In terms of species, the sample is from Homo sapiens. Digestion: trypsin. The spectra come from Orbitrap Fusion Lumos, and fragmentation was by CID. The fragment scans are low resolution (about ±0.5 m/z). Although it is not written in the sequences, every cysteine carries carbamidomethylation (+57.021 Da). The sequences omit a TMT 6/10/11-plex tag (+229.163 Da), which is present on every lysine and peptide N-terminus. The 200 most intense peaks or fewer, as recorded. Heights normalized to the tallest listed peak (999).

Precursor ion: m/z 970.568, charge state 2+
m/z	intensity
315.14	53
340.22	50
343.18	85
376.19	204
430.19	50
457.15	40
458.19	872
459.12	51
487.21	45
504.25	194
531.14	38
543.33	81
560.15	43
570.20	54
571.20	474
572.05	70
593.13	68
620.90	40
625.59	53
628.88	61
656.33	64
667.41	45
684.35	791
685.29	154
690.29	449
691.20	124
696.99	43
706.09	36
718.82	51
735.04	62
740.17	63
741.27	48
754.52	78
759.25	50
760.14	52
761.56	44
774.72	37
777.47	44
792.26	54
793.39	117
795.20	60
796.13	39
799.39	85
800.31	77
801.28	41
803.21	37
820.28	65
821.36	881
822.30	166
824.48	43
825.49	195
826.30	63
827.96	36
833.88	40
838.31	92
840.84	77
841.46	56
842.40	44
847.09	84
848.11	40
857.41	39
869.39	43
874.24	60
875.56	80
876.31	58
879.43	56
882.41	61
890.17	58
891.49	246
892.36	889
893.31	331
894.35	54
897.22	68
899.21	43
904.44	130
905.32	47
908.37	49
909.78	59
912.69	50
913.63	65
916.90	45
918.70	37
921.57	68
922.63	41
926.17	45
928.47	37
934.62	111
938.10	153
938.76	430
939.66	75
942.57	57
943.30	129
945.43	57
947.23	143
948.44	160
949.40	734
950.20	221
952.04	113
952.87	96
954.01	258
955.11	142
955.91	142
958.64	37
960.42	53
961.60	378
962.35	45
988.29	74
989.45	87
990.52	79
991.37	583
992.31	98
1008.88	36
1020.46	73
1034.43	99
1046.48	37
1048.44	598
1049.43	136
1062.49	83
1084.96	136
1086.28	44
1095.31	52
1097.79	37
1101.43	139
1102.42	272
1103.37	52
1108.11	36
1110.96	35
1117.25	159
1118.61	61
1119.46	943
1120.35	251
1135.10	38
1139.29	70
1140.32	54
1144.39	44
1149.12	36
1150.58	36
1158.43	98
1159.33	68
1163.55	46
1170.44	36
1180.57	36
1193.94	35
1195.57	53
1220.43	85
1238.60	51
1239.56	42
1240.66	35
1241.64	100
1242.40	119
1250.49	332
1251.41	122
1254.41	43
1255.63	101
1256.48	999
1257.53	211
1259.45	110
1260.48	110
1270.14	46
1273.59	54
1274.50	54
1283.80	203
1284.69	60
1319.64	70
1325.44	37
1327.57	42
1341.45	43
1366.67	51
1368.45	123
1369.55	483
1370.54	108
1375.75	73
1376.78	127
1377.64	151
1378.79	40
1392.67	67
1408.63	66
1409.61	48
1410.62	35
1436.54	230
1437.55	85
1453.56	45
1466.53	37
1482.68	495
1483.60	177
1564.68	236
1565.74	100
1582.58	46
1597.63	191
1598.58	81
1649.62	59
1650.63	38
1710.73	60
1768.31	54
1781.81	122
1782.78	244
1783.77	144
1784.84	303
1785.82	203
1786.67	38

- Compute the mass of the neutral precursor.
  First m/z − 1.00728, then × 2: 1939.121 Da.

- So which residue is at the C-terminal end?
  K (lysine).

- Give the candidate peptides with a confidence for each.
  LDILHQVAMWQK (confidence 99%)

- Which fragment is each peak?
  1256.48: y8 | 1119.46: y7 | 892.36: y5 | 821.36: b5 or y4 | 458.19: b2 | 684.35: b4 | 949.40: b6 | 1048.44: b7 | 991.37: y6 | 1482.68: y10 | 1369.55: y9 | 571.20: b3 | 690.29: y3 | 961.60: precursor-H2O++ | 1250.49: b9 | 893.31: y5 iso1 | 1102.42: y7-NH3 or b8-NH3 | 1120.35: y7 iso1 | 1564.68: b11 | 1436.54: b10 | 950.20: b6 iso1 | 1257.53: y8 iso1 | 376.19: y1 | 504.25: y2 | 1597.63: y11 | 1483.60: y10 iso1 | 685.29: b4 iso1 | 1101.43: b8-H2O or y7-H2O | 1049.43: b7 iso1 | 691.20: y3 iso1 | 1251.41: b9 iso1 | 793.39: a5 | 1370.54: y9 iso1 | 1565.74: b11 iso1 | 992.31: y6 iso1 | 799.39: y11++ | 343.18: b1 | 1437.55: b10 iso1 | 1598.58: y11 iso1 | 543.33: a3 | 572.05: b3 iso1 | 656.33: a4 | 315.14: a1 | 459.12: b2 iso1 | 430.19: a2

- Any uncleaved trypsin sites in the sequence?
  No missed sites.

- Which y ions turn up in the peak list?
  y1, y2, y3, y5, y6, y7, y8, y9, y10 and y11.